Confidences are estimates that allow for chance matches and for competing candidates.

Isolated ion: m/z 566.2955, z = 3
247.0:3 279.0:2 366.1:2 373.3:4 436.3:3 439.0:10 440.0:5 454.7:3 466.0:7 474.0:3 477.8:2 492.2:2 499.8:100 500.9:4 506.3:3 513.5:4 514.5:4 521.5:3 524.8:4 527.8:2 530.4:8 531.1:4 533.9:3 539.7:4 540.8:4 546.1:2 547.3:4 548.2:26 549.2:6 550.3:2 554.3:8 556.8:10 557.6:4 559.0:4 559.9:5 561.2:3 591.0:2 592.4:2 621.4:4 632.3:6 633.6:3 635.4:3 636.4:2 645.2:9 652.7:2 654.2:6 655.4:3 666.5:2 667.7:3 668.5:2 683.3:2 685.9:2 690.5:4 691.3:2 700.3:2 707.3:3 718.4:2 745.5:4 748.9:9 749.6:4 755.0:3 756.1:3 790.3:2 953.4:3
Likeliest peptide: EAPC(+57.02)VLIFIPDGHTK
ID confidence: high, 90%
Intensity explained: 32% | Backbone bonds with an ion: 2 of 14 | Order taken from the database: E1-A2, P3-I9, P10-K15
Annotation:
499.8 y13+++
748.9 y13++
654.2 y6
655.4 y6 13C

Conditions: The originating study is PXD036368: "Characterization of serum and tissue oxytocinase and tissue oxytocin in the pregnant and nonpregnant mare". The sample material stems from Equus caballus. Cleaved with trypsin. Acquired on Orbitrap Fusion. MS2 resolution: low (0.5 m/z tolerance).